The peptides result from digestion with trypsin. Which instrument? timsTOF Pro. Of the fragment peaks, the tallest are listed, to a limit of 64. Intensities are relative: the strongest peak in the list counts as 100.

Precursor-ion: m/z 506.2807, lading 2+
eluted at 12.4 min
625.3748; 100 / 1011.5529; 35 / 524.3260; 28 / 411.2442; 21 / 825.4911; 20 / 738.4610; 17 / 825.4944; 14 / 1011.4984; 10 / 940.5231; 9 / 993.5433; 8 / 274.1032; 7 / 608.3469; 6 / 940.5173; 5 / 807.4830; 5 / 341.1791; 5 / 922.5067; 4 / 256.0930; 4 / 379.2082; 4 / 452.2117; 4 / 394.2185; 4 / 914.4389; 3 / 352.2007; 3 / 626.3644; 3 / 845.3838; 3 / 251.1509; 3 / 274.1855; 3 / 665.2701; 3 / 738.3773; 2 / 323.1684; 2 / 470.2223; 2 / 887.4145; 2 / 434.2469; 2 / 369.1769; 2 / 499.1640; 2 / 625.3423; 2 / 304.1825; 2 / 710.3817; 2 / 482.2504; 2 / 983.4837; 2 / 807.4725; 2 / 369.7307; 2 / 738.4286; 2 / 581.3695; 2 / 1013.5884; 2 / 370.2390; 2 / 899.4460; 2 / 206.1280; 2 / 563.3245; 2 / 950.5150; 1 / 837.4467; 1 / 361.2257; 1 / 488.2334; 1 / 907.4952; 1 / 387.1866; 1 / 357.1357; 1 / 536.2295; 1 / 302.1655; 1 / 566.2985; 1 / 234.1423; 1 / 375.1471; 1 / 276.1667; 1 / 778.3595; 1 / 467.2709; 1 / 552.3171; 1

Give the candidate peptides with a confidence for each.
ADSITLHVR
Match probability: 99%
Competing matches: none close

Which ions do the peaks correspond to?
274.1855 (y2), 411.2442 (y3), 524.3260 (y4), 625.3748 (y5), 738.4610 (y6), 369.7307 (y6(2+)), 825.4944 (y7), 940.5231 (y8), 274.1032 (b3), 387.1866 (b4), 488.2334 (b5), 738.3773 (b7), 837.4467 (b8), 394.2185 (y3-17), 608.3469 (y5-17), 304.1825 (y5-18(2+)), 361.2257 (y6-17(2+)), 807.4830 (y7-18), 922.5067 (y8-18), 256.0930 (b3-18), 369.1769 (b4-18), 470.2223 (b5-18), 710.3817 (a7), 1011.5529 (p), 251.1509 (internal-LH)

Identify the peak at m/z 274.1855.
m/z 274.1855: y2, the last 2 residues (VR), charge 1+.